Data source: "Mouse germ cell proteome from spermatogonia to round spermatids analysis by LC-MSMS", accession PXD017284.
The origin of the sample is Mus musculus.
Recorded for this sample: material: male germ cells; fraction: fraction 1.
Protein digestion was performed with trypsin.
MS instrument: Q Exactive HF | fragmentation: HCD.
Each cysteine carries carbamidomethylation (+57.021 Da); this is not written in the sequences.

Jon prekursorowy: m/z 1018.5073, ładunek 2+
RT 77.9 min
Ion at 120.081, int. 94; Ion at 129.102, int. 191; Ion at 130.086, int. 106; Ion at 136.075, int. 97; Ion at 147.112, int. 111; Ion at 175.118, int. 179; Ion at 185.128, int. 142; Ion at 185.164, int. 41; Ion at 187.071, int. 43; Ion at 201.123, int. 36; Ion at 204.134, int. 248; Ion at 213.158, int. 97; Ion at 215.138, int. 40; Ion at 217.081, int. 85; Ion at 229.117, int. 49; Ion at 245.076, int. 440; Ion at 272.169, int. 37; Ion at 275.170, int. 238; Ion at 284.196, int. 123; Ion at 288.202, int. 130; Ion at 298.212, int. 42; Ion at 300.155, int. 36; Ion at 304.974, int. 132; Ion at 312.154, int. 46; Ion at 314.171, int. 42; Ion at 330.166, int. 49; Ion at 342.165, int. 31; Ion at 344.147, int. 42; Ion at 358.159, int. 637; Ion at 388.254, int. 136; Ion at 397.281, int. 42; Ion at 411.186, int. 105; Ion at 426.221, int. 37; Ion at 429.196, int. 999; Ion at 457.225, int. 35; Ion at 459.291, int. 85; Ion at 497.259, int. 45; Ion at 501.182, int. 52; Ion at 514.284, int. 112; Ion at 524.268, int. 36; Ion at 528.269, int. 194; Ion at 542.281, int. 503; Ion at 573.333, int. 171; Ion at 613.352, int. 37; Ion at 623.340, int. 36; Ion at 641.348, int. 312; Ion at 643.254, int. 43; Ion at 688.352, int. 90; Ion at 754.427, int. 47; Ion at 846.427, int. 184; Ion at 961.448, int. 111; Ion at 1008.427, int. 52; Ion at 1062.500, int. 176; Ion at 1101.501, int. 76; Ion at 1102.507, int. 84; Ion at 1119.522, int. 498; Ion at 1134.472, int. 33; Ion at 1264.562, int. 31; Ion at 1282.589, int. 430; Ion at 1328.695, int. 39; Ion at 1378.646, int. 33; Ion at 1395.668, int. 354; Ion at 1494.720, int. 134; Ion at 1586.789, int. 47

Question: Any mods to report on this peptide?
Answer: Modifications to report: none.

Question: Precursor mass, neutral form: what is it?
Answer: (m/z − 1.00728) × 2 = 2035.000 Da.

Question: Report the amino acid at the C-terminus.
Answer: Lysine (K)

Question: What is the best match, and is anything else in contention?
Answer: DEIALVLYGTDGTDNALAGK (confident, 99%)

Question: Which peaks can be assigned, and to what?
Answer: 147.112 -> y1, 204.134 -> y2, 275.170 -> y3, 388.254 -> y4, 459.291 -> y5, 573.333 -> y6, 688.352 -> y7, 846.427 -> y9, 961.448 -> y10, 1062.500 -> y11, 1119.522 -> y12, 1282.589 -> y13, 1395.668 -> y14, 245.076 -> b2, 358.159 -> b3, 429.196 -> b4, 542.281 -> b5, 641.348 -> b6, 754.427 -> b7, 129.102 -> y1-H2O, 130.086 -> y1-NH3, 1378.646 -> y14-NH3, 411.186 -> b4-H2O, 524.268 -> b5-H2O, 623.340 -> b6-H2O, 217.081 -> a2, 330.166 -> a3, 514.284 -> a5, 613.352 -> a6, 185.128 -> internal-IA, 185.164 -> internal-LV-CO, 213.158 -> internal-LV, 284.196 -> internal-ALV, 298.212 -> internal-IAL, 314.171 -> internal-EIA, 397.281 -> internal-IALV, 136.075 -> imm(Y)

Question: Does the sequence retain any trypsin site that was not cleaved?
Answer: No missed cleavages.

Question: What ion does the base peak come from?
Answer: Peak at m/z 429.196, assigned b4: the first 4 residues (DEIA), charge 1+.

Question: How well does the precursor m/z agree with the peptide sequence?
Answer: Calc. m/z 1018.5128, error -5.4 ppm.

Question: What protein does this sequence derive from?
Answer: X-ray repair cross-complementing protein 5 (Xrcc5, P27641), residues 52 to 71.